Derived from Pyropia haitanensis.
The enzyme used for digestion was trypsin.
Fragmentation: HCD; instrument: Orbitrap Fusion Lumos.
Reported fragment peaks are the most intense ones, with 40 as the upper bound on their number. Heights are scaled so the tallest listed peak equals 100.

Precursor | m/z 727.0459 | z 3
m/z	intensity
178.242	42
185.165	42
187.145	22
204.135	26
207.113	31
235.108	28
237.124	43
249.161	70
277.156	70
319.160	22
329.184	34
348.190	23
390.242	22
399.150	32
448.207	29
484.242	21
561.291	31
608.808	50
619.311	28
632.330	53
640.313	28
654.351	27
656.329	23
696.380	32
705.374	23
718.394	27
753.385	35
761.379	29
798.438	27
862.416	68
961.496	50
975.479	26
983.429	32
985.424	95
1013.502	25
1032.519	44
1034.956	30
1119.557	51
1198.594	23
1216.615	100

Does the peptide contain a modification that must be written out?
No reportable modification.

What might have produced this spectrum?
IYLYAEPLPSGLTEAIEDGK
Estimated confidence: near certain

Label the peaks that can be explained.
204.135 (y2), 319.160 (y3), 448.207 (y4), 561.291 (y5), 632.330 (y6), 761.379 (y7), 862.416 (y8), 1032.519 (y10), 1119.557 (y11), 1216.615 (y12), 608.808 (y12++), 277.156 (b2), 390.242 (b3), 753.385 (b6), 1198.594 (y12-H2O), 705.374 (y14-NH3++), 249.161 (a2), 207.113 (internal YA-CO), 235.108 (internal YA)

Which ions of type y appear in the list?
y2, y3, y4, y5, y6, y7, y8, y10, y11 and y12.

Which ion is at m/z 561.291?
What appears at m/z 561.291 is y5, namely the last 5 residues (IEDGK), charge 1+.

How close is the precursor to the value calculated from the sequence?
Calculated m/z 727.0438 implies an error of +2.9 ppm.

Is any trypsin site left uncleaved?
No missed cleavages.